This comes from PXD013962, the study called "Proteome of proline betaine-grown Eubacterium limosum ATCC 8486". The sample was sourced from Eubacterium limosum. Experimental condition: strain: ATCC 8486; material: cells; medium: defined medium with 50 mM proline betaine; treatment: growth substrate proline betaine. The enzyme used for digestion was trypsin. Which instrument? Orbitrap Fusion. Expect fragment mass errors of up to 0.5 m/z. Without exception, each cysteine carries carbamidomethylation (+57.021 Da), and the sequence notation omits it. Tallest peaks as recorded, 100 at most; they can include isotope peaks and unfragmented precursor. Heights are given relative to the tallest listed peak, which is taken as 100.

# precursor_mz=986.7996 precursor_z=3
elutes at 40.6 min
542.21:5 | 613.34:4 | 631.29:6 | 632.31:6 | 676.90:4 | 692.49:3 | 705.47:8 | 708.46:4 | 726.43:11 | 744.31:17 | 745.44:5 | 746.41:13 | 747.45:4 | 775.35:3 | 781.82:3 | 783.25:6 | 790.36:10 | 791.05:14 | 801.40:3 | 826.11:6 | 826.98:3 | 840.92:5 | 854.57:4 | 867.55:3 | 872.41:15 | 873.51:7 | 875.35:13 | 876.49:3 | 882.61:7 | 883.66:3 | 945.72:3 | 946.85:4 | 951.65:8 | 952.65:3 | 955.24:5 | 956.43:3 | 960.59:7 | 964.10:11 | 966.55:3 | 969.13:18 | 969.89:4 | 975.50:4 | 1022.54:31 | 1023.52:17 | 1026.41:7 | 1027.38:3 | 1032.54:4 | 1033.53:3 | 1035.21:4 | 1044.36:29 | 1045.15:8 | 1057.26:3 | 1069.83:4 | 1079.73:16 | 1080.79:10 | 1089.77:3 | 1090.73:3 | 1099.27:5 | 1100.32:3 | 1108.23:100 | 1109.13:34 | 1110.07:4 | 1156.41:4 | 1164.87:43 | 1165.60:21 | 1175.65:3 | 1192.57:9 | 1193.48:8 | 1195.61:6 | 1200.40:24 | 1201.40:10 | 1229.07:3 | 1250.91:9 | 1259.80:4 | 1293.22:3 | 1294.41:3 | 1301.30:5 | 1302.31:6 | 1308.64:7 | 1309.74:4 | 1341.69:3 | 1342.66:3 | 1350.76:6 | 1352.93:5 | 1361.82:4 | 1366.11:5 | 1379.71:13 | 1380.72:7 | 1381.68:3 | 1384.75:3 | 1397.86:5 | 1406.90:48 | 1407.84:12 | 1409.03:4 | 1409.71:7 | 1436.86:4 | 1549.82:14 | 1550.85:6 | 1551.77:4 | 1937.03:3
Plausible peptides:
  DIETTALGACYLAGLGCGIFENEDQIK: high, 99%
PTMs: only the fixed ones
Molecular formula: C127H200N32O45S2
Mass error: -0.6 ppm
Share of listed intensity explained: 64%
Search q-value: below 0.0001
Neutral mass: 2957.377 Da
Stretches of unproven order: D1-E3, G14-L15, G16-C17, G18-I19, E23-I26
Fragment assignments:
b6-H2O	613.34
b6	631.29
y5	632.31
b7-H2O	726.43
b7	744.31
b7 13C	745.44
y6	746.41
y6 13C	747.45
b15++	775.35
y14++	790.36
b8	801.40
y15++	826.11
b9	872.41
b9 13C	873.51
y7	875.35
y7 13C	876.49
y16++	882.61
y17++	964.10
b19++	969.13
y8	1022.54
y8 13C	1023.52
b10	1032.54
y18++	1044.36
y19++	1079.73
y20++	1108.23
y21++	1164.87
y10	1192.57
y10 13C	1193.48
b11	1195.61
y22++	1200.40
y23++	1250.91
y24++	1301.30
b12	1308.64
b12 13C	1309.74
b13	1379.71
b13 13C	1380.72
b26++	1406.90
y12	1409.71
b15	1549.82
b15 13C	1550.85
b19	1937.03